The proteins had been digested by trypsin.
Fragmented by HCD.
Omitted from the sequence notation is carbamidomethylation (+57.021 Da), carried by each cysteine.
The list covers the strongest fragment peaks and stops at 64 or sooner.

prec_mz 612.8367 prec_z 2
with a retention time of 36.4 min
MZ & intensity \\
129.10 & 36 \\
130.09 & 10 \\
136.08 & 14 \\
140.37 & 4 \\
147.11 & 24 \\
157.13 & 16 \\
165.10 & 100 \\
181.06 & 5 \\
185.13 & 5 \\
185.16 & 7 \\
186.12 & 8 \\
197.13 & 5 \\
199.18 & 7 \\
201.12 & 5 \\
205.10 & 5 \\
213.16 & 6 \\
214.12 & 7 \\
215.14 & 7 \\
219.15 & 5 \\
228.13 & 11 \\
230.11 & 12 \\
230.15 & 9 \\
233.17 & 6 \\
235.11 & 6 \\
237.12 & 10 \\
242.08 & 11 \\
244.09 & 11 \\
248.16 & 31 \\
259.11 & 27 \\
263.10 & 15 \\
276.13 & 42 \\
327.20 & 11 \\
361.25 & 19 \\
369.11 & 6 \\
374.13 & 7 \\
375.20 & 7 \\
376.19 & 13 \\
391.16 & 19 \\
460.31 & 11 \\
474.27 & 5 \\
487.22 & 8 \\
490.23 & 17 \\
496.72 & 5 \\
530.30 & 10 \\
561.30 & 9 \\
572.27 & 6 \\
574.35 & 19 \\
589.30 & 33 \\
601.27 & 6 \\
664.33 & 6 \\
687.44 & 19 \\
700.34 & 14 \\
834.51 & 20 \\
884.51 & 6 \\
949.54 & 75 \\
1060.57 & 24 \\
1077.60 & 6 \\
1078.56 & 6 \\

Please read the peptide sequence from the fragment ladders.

A precursor at m/z 612.8367 with charge 2+ means a neutral mass of 1223.659 Da.

y series | from C-terminus | start H2O + H+ (19.018):
y1 147.11: +128.09 = K
y2 248.16: +101.05 = T
y3 361.25: +113.09 = L/I
y4 460.31: +99.06 = V
y5 574.35: +114.04 = N
y6 687.44: +113.09 = L/I
y7 834.51: +147.07 = F
y8 949.54: +115.03 = D
y9 1077.60: +128.06 = Q
Whole peptide (MH+) minus the last y ion: 147.07 = F

b ladder, read from the N-terminal end, beginning with a proton (1.007):
b2 276.13: +275.12 = a mass that would fit F + Q, or K + M(+15.99)
b3 391.16: +115.03 = D
b? 1078.56: +687.40 = a stretch of undetermined residues
What remains between the final b ion and the whole peptide (MH+, less water)? 128.10 = K

Result: FQDFLNVITK, 1223.655 Da (calculated). The ladders do not distinguish L from I.

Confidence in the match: 99%
Matched peaks: 129.10 y1-18 | 130.09 y1-17 | 147.11 y1 | 185.16 int. VI-28 | 186.12 int. NV-28 | 197.13 int. IT-18 | 213.16 int. VI | 214.12 int. NV | 215.14 int. IT | 228.13 int. LN | 230.15 y2-18 | 235.11 int. DF-28 | 244.09 int. QD | 248.16 y2 | 259.11 b2-17 | 263.10 int. DF | 276.13 b2 | 327.20 int. LNV | 361.25 y3 | 374.13 b3-17 | 375.20 int. FLN | 376.19 int. DFL | 391.16 b3 | 460.31 y4 | 490.23 int. DFLN | 530.30 y9-18^2 | 574.35 y5 | 687.44 y6 | 834.51 y7 | 949.54 y8 | 1077.60 y9 | 1078.56 b9